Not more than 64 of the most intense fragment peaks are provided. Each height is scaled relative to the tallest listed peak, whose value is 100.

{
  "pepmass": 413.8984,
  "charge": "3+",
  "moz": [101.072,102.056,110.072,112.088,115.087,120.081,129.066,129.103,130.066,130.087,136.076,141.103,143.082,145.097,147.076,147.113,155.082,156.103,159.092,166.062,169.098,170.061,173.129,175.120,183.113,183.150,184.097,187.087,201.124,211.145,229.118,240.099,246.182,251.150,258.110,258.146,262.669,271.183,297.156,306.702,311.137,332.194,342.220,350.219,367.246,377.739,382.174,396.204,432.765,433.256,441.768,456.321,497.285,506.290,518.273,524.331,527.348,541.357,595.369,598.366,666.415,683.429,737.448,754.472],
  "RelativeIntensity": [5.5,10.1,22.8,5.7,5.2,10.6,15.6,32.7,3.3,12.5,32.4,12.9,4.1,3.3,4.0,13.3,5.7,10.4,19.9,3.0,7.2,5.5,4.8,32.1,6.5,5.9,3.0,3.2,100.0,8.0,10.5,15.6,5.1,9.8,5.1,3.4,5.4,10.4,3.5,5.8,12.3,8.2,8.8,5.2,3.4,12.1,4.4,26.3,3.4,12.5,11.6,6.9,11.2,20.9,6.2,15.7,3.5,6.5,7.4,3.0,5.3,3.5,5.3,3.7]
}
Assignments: 175.120 y1; 541.357 y4; 271.183 y4++; 306.702 y5++; 683.429 y6; 342.220 y6++; 754.472 y7; 377.739 y7++; 441.768 y8++; 506.290 y9++; 229.118 b2; 524.331 y4-NH3; 262.669 y4-NH3++; 595.369 y5-NH3; 737.448 y7-NH3; 433.256 y8-NH3++; 497.285 y9-H2O++; 201.124 a2; 115.087 internal-AA-CO; 141.103 internal-AP-CO; 143.082 internal-AA; 169.098 internal-AP; 183.150 internal-PL-CO; 211.145 internal-PL; 240.099 internal-EQ-H2O; 258.110 internal-EQ; 367.246 internal-PLR; 101.072 imm. Q; 102.056 imm. E; 112.088 imm. R-NH3
Best match: DIEQAAAPLRR
Match confidence: near certain
Modified residues: none; Elemental formula: C52H90N18O17; Monoisotopic mass: 1238.6731 Da; Precursor error: +0.2 ppm; From protein: Small ribosomal subunit protein mS35 (rsm24, Q1K5Z0); Protein positions: 108-118; Species: Neurospora crassa; Residues the ladder does not order: D1-I2, P8-R10

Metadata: Taxon: Neurospora crassa. Conditions of this sample: strain: FGSC 2489; genotype: wild type; medium: Vogel's salts, pre-grown on 2% sucrose; treatment: cellobiose; dose: 0.5%; time: 2 minute. Cleavage enzyme: trypsin. The mass spectrometer was Q Exactive.